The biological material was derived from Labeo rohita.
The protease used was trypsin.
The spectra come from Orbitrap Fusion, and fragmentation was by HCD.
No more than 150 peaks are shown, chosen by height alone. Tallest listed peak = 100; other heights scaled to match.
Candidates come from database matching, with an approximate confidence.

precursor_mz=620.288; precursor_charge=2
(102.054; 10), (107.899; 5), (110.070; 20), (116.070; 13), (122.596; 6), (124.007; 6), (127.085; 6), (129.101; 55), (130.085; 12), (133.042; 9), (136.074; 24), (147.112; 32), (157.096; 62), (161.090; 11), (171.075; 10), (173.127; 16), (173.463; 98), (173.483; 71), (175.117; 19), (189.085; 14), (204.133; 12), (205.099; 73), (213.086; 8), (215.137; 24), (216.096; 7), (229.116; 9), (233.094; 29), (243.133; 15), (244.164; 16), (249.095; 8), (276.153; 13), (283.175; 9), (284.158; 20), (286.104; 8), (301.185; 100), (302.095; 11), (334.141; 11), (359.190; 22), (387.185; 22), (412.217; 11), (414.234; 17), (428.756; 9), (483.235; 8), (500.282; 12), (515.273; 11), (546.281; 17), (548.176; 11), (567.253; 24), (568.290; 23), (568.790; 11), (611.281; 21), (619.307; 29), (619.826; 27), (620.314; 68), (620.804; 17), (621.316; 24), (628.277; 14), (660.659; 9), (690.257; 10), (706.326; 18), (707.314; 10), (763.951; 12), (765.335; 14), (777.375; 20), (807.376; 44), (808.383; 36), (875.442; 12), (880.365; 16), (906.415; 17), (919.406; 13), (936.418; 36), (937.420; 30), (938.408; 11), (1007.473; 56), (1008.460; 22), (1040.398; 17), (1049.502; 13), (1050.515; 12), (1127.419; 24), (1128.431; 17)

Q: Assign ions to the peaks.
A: 147.11: y(1), 204.13: y(2), 301.19: y(3), 500.28: y(5), 1007.47: y(9), 233.09: b(2), 334.14: b(3), 129.10: y(1)-H2O, 130.09: y(1)-NH3, 283.18: y(3)-H2O, 284.16: y(3)-NH3, 412.22: y(4)-NH3, 205.10: a(2), 611.28: parent-H2O++, 102.05: imm. E, 136.07: imm. Y

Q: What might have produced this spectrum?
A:
1. TMTENYAQPGK | secure

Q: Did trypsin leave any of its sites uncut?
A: Zero missed sites.